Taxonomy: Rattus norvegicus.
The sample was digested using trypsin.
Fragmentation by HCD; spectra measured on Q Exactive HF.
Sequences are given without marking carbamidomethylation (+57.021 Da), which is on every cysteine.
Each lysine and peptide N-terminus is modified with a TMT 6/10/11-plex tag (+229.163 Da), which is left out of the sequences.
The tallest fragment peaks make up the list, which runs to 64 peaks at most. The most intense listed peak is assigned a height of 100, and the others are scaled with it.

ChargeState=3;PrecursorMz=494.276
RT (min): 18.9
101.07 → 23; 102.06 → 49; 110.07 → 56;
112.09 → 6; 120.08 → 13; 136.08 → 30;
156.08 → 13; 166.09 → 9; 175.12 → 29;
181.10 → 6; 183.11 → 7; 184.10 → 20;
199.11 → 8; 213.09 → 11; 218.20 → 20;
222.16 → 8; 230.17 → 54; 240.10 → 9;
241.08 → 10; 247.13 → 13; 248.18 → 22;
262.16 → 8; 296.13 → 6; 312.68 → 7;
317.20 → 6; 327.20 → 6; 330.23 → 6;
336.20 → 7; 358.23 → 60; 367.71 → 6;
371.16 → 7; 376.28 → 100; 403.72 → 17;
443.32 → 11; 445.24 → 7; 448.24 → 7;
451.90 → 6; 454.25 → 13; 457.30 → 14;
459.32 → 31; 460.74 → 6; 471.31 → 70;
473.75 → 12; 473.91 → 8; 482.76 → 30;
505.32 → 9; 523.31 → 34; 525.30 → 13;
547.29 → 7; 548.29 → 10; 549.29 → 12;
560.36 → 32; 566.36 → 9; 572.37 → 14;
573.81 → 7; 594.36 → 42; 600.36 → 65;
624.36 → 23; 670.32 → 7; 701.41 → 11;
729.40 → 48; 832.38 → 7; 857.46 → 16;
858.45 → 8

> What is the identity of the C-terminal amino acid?
K (lysine).

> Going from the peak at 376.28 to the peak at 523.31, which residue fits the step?
With a residue mass of 147.04, methionine (M) with oxidation matches the gap of 147.03.

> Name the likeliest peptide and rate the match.
QIEEQTM(ox)K
How sure: near certain, 99%

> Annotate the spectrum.
101.07 = Imm-Q | 102.06 = Imm-E | 230.17 = tag ion | 262.16 = y2++ | 312.68 = y3++ | 330.23 = a1+ | 358.23 = b1+ | 367.71 = y4-H2O++ | 376.28 = y1+ | 443.32 = a2+ | 459.32 = y2-CH4SO+ | 471.31 = b2+ | 523.31 = y2+ | 560.36 = y3-CH4SO+ | 572.37 = a3+ | 600.36 = b3+ | 624.36 = y3+ | 701.41 = a4+ | 729.40 = b4+ | 857.46 = b5+